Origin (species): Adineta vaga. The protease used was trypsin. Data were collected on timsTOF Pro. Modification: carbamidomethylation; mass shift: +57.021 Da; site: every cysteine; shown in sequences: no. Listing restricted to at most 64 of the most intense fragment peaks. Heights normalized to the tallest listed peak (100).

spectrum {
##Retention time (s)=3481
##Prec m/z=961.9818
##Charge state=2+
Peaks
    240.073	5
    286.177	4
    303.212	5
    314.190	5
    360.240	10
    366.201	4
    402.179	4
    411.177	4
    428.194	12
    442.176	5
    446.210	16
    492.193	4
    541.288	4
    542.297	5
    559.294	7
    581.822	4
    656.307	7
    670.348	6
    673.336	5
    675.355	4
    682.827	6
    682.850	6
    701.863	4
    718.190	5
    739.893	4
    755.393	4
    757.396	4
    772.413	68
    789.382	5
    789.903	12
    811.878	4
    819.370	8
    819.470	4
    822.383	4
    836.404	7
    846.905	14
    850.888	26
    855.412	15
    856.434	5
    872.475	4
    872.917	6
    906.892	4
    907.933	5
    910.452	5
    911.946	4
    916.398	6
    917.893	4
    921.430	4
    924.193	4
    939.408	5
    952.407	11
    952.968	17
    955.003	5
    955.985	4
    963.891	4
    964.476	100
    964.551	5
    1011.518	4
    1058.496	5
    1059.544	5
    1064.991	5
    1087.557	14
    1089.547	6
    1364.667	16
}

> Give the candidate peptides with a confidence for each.
NVMTINYSEVPEWGKR (99%)

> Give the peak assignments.
303.212 (y2), 360.240 (y3), 675.355 (y5), 772.413 (y6), 1087.557 (y9), 1364.667 (y11), 682.827 (y11(2+)), 789.903 (y13(2+)), 855.412 (y14(2+)), 446.210 (b4), 559.294 (b5), 673.336 (b6), 836.404 (b7), 755.393 (y6-17), 846.905 (y14-17(2+)), 428.194 (b4-18), 541.288 (b5-18), 656.307 (b6-17), 819.370 (b7-17), 952.968 (precursor-18(2+))

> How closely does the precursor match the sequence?
The m/z calculates to 961.9751, so the error is +7.0 ppm.

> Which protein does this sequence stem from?
Enoyl reductase (ER) domain-containing protein (EDS130_LOCUS28879, A0A815Z6G9, Adineta ricciae), residues 212 to 227.

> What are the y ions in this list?
y2, y3, y5, y6, y9, y11, y13 and y14.